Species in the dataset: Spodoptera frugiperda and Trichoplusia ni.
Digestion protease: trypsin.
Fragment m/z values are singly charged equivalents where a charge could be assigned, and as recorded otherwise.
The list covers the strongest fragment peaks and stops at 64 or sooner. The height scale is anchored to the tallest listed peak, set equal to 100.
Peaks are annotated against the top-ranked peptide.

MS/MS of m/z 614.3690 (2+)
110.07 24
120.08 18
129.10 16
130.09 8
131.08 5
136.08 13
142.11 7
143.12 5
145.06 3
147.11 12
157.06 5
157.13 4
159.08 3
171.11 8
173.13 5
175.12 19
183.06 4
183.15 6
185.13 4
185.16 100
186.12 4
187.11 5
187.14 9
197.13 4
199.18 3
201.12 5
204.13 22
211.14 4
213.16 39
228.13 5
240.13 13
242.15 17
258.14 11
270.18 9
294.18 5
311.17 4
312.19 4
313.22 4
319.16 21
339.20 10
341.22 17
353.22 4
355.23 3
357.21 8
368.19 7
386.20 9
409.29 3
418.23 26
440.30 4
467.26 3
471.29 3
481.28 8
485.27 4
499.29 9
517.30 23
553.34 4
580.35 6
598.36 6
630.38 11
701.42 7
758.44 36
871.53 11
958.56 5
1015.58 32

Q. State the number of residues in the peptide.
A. 13 residues.

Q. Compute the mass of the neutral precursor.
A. Result 1226.723 Da; calc: (m/z − 1.00728) × 2.

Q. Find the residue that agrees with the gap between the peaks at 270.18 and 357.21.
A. A gap of 87.03 fits serine (S), residue mass 87.03.

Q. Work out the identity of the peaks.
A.
147.11 → y1
204.13 → y2
319.16 → y3
418.23 → y4
517.30 → y5
630.38 → y6
701.42 → y7
758.44 → y8
871.53 → y9
958.56 → y10
1015.58 → y11
213.16 → b2
270.18 → b3
357.21 → b4
598.36 → b7
129.10 → y1-H2O
130.09 → y1-NH3
186.12 → y2-H2O
187.11 → y2-NH3
499.29 → y5-H2O
339.20 → b4-H2O
580.35 → b7-H2O
185.16 → a2
143.12 → int(LG-CO)
145.06 → int(GS)
171.11 → int(LG)
173.13 → int(SL-CO)
201.12 → int(SL)
240.13 → int(LGS-H2O)
242.15 → int(LGA)
258.14 → int(LGS)
341.22 → int(GAIV)
355.23 → int(LGAI)

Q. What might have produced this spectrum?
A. VLGSLGAIVVDGK [99%]